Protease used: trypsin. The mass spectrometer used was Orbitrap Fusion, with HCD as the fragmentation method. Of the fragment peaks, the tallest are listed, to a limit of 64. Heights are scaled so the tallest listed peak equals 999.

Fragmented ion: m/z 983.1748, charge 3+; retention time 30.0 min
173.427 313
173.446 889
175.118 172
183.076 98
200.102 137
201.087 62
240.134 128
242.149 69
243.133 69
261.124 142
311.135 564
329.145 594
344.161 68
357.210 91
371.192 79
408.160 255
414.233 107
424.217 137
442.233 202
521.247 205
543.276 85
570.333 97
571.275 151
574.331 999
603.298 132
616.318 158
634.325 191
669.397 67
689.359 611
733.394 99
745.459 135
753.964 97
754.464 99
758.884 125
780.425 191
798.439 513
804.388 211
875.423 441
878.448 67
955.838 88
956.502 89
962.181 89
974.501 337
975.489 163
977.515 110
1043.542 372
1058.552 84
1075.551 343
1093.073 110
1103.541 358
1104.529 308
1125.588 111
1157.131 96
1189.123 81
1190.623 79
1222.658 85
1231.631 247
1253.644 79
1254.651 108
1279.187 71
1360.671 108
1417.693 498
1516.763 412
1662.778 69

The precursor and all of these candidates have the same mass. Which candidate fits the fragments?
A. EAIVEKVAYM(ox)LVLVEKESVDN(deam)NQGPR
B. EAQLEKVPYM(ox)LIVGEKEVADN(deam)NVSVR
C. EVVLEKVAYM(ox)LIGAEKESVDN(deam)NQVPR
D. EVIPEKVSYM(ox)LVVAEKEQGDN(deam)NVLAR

B
Match counts for b and y ions: 3 for A, 23 for B, 1 for C and 2 for D.

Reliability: 0.95
Fragment annotation: 574.331: y5; 689.359: y6; 329.145: b3; 311.135: b3-H2O; 798.439: b7; 1417.693: y13; 875.423: y8; 1516.763: y14; 1043.542: y19-CH4SO^2+; 1103.541: y10; 1075.551: y19^2+; 974.501: y9; 408.160: internal-PYM(ox); 1231.631: y11; 804.388: y7; 521.247: internal-PYM(ox)L; 442.233: b4; 780.425: b7-H2O; 634.325: internal-PYM(ox)LI; 175.118: y1; 616.318: y11^2+; 571.275: b5; 261.124: internal-PY; 200.102: internal-AQ; 424.217: b4-H2O; 603.298: b10^2+; 758.884: y14^2+; 1360.671: y12; 414.233: a4; 733.394: internal-PYM(ox)LIV; 183.076: b2-H2O; 1157.131: y21-CH4SO^2+; 543.276: a5; 1058.552: b9; 1189.123: y21^2+; 371.192: internal-QLE; 1253.644: y22^2+; 242.149: internal-QL; 243.133: internal-LE; 201.087: b2